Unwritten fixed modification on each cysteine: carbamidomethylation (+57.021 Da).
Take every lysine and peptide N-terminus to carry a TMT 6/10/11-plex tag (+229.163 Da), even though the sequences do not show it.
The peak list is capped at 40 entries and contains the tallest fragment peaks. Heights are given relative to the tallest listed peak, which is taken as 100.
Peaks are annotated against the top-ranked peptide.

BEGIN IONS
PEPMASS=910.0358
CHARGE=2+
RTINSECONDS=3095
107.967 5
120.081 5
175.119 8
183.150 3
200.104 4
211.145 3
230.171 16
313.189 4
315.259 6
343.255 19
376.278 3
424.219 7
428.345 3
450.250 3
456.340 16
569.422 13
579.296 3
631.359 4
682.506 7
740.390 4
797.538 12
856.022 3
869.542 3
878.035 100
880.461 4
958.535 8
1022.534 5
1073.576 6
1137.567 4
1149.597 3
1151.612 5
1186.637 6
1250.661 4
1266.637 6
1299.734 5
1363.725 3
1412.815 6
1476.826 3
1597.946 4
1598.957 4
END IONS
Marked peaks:
175.12	y1 +R
1022.53	y9
1137.57	y10 +D
1250.66	y11 +L
1363.73	y12 +L
1476.83	y13 +L
343.26	b1 +L
456.34	b2 +L
569.42	b3 +L
682.51	b4 +L
797.54	b5 +D
958.54	y9-CH4SO
1299.73	y12-CH4SO
1412.82	y13-CH4SO
315.26	a1
428.35	a2
878.04	parent-CH4SO^2+
230.17	intact tag
Plausible peptides:
  LLLLDTVTM(+15.99)QVTAR (very likely)
Protein's organism: Rattus norvegicus
Observed mass: 1818.057 Da

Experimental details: Species sampled: Rattus norvegicus. Sample details: material: adenohypophysis; multiplexed conditions: negative control and GnRH (gonadorelin) treated. For digestion, trypsin was used. Recorded with HCD fragmentation (instrument: Q Exactive HF).